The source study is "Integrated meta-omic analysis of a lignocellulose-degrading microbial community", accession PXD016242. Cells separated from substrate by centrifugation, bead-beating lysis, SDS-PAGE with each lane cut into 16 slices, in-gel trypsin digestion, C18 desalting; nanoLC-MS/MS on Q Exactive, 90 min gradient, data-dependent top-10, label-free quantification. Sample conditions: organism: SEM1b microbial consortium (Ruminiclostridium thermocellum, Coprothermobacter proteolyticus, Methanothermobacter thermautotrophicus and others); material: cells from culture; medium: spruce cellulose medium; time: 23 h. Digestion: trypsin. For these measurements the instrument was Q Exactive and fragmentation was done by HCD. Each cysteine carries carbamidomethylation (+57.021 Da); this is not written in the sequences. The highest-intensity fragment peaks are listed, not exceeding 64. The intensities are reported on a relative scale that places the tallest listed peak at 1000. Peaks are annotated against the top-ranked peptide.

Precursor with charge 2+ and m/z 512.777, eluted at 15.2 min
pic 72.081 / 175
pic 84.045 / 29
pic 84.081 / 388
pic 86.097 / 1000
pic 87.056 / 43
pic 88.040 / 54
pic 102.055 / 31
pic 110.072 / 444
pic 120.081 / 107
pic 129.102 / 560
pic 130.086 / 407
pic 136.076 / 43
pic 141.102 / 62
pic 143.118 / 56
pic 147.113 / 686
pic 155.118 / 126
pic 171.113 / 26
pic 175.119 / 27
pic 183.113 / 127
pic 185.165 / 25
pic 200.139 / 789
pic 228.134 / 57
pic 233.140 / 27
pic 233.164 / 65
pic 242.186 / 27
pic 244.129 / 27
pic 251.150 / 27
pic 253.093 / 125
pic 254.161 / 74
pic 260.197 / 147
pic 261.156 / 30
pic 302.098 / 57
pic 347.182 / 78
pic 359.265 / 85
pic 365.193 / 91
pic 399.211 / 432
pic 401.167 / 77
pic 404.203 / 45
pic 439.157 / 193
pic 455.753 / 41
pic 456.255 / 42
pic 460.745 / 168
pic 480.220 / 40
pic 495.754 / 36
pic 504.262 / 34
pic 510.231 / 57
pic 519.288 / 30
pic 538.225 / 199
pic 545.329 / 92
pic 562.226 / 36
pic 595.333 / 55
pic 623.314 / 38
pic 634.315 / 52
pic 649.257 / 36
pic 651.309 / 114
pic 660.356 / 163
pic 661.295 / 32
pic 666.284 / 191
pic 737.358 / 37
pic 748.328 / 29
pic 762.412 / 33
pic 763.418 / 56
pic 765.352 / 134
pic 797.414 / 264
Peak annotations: 147.113 is y1 +K | 260.197 is y2 +I | 359.265 is y3 +V | 545.329 is y5 +AD | 660.356 is y6 +D | 797.414 is y7 +H | 399.211 is y7++ | 455.753 is y8++ +I | 228.134 is b2 +NI | 365.193 is b3 +H | 480.220 is b4 +D | 666.284 is b6 +AD | 765.352 is b7 +V | 129.102 is y1-H2O | 130.086 is y1-NH3 | 242.186 is y2-H2O | 347.182 is b3-H2O | 649.257 is b6-NH3 | 748.328 is b7-NH3 | 87.056 is a1 | 200.139 is a2 | 737.358 is a7 | 504.262 is prec-NH3++ | 251.150 is int IH | 253.093 is int HD | 302.098 is int DAD | 401.167 is int DADV | 439.157 is int HDAD | 72.081 is imm. V | 84.081 is imm. K-NH3 | 86.097 is imm. L/I | 88.040 is imm. D | 110.072 is imm. H | 456.255 is y8++ 13C
Plausible peptides:
1. NIHDADVIK 99%
Molecular formula: C44H73N13O15; Calculated monoisotopic mass: 1023.5349 Da; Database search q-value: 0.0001; From protein: Tyrosine--tRNA ligase (tyrS, A3DDC9); Residues: 255-263